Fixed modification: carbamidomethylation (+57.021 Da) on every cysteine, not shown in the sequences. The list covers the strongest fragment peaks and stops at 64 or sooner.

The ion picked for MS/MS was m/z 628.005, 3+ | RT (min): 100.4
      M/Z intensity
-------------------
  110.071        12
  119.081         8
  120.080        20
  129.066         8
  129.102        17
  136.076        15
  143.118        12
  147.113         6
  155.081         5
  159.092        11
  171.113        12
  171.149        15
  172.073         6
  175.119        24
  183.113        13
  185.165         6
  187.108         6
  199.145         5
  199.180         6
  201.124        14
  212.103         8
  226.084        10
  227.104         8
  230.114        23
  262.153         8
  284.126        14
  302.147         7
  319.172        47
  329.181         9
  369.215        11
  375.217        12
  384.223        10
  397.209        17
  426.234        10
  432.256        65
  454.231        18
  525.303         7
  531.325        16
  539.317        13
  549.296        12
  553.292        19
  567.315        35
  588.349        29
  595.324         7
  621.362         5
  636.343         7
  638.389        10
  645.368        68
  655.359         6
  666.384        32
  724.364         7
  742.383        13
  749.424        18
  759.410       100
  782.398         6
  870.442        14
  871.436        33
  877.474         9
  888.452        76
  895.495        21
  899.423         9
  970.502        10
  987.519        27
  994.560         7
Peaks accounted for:
175.119	y1
262.153	y2
319.172	y3
432.256	y4
531.325	y5
588.349	y6
645.368	y7
759.410	y8
888.452	y9
987.519	y10
171.113	b2
397.209	b4
454.231	b5
567.315	b6
666.384	b7
895.495	b9
994.560	b10
302.147	y3-NH3
742.383	y8-NH3
870.442	y9-H2O
871.436	y9-NH3
970.502	y10-NH3
749.424	b8-H2O
877.474	b9-H2O
143.118	a2
369.215	a4
426.234	a5
539.317	a6
638.389	a7
155.081	int. GP
172.073	int. NG
183.113	int. VT-H2O
201.124	int. VT
212.103	int. TQ-H2O
227.104	int. PE
230.114	int. TQ
284.126	int. GPE
329.181	int. VTQ
Proposed peptides:
  IGPEGLVTQVENGGVLGSR [confident, 99%]
Calculated mass: 1880.9956 Da
Intensity explained: 77%
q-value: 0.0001
Precursor neutral mass: 1880.993 Da
Order taken from the database: I1-G2, P3-E4, T8-Q9

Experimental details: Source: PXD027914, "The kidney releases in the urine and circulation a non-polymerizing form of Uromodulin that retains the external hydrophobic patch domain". Sampled organism(s): Homo sapiens. The sample: material: urine; method: Orbitrap Exploris 480, FAIMS 3 compensation voltages, 180 min gradient. The sample was digested using trypsin. The fragmentation method was HCD.